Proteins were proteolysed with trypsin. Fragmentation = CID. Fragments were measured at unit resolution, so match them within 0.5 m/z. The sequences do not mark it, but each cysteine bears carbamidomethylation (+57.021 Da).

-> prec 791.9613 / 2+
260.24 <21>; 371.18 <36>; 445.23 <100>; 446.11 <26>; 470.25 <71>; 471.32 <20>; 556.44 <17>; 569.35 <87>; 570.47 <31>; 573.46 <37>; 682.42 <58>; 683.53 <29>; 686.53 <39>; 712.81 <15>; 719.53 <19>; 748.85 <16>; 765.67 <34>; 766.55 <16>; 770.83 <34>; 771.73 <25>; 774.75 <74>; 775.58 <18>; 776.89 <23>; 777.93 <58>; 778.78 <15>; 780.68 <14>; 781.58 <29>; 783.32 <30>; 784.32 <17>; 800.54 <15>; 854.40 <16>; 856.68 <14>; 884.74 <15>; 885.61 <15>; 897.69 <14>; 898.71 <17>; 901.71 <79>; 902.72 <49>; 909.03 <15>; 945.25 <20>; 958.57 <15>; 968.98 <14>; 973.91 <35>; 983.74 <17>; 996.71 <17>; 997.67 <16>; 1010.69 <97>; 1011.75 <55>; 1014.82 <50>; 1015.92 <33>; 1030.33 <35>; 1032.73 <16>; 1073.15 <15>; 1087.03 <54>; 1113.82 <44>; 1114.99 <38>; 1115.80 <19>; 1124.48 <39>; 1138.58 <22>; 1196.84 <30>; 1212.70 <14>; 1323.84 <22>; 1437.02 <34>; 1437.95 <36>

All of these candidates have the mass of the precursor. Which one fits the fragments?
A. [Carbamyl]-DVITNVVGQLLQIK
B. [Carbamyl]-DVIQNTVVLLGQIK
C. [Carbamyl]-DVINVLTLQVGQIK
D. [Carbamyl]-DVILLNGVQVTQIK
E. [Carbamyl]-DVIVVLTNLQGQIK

Answer: E
Series b and y, matched ions: 10 for A, 9 for B, 8 for C, 6 for D and 20 for E.

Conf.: 0.90
Peak labels: 445.23 y4; 1010.69 b9; 569.35 b5; 901.71 y8; 470.25 b4; 682.42 b6; 1011.75 b9 isotope; 1014.82 y9; 902.72 y8 isotope; 1113.82 y10; 686.53 y6; 1114.99 y10 isotope; 573.46 y5; 371.18 b3; 1437.95 b13 isotope; 1437.02 b13; 1015.92 y9 isotope; 570.47 b5 isotope; 683.53 b6 isotope; 446.11 y4 isotope; 1138.58 b10; 1323.84 b12; 260.24 y2; 471.32 b4 isotope; 996.71 y9-H2O; 556.44 y5-NH3; 800.54 y7; 1212.70 y11; 897.69 b8